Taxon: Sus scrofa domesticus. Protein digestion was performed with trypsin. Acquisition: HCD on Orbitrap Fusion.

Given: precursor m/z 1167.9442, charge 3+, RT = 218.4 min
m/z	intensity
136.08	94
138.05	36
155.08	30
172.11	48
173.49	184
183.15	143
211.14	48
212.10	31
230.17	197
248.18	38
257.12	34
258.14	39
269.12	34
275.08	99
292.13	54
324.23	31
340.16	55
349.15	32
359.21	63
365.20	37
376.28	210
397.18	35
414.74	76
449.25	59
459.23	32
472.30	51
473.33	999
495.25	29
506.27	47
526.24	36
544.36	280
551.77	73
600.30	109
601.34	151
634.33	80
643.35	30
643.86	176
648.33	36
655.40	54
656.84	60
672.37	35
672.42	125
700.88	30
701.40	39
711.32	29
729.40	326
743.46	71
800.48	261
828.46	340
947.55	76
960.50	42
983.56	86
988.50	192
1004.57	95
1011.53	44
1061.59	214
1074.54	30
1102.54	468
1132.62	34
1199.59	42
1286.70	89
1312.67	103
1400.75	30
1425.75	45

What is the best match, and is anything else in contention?
1. (+229.16)-ELEQVC(+57.02)NPIISGLYQGAGGPGAGGFGAQAPK(+229.16) | 0.99

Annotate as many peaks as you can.
y(2) at 473.33 | b(7) at 1102.54 | b(5) at 828.46 | b(4) at 729.40 | y(3) at 544.36 | y(6) at 800.48 | y(9) at 1061.59 | y(1) at 376.28 | tag ion at 230.17 | b(6) at 988.50 | y(12)^2+ at 643.86 | b(3) at 601.34 | internal-PI-CO at 183.15 | y(4) at 672.42 | b(9) at 1312.67 | internal-C(+57.02)N at 275.08 | y(8) at 1004.57 | imm(Y) at 136.08 | y(12) at 1286.70 | y(7) at 947.55 | y(5) at 743.46 | b(1) at 359.21 | internal-PGAGG at 340.16 | internal-YQ at 292.13 | y(4)-NH3 at 655.40 | b(2) at 472.30 | internal-PI at 211.14 | b(10) at 1425.75 | b(8) at 1199.59 | a(6) at 960.50 | a(4) at 701.40 | internal-ISG at 258.14 | y(13)^2+ at 672.37 | y(10) at 1132.62 | internal-GGPG at 269.12 | internal-QGA at 257.12 | internal-YQG at 349.15 | internal-PII at 324.23 | internal-NP at 212.10 | internal-GP at 155.08 | a(7) at 1074.54 | y(14) at 1400.75 | y(14)^2+ at 700.88